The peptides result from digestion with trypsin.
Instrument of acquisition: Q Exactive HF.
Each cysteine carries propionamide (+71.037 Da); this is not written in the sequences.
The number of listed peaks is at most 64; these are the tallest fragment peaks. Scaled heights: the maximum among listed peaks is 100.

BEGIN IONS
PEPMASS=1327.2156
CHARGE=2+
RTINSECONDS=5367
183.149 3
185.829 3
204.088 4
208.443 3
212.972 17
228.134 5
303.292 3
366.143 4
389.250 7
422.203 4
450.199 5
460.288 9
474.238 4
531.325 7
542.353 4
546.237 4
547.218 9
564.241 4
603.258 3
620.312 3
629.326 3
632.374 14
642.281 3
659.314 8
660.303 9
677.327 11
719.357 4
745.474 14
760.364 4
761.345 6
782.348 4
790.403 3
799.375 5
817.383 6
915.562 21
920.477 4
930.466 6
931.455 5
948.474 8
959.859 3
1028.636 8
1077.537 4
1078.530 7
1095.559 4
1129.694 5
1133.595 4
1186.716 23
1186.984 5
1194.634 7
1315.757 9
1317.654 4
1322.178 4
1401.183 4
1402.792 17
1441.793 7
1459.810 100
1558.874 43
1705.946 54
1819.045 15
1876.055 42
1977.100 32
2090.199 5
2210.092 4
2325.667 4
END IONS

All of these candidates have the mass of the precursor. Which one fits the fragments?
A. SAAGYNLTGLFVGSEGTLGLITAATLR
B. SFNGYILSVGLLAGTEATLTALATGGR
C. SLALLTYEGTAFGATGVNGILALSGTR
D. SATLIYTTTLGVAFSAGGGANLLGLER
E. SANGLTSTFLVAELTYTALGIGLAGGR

Answer: A, SAAGYNLTGLFVGSEGTLGLITAATLR. Matched ions (b and y): 20 for A, 0 for B, 1 for C, 0 for D and 0 for E.

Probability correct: 99%
Assignments: NL internal at 228.134; y3 at 389.250; a5 at 422.203; b5 at 450.199; y4 at 460.288; y5 at 531.325; b6-NH3 at 547.218; b6 at 564.241; y6 at 632.374; b7-H2O at 659.314; b7-NH3 at 660.303; b7 at 677.327; b8-H2O at 760.364; b8-NH3 at 761.345; b9-H2O at 817.383; y9 at 915.562; b10-H2O at 930.466; b10-NH3 at 931.455; b10 at 948.474; b11-H2O at 1077.537; b11-NH3 at 1078.530; y11 at 1129.694; y12 at 1186.716; y13 at 1315.757; y14 at 1402.792; y15-H2O at 1441.793; y15 at 1459.810; y16 at 1558.874; y17 at 1705.946; y18 at 1819.045; y19 at 1876.055; y20 at 1977.100; y21 at 2090.199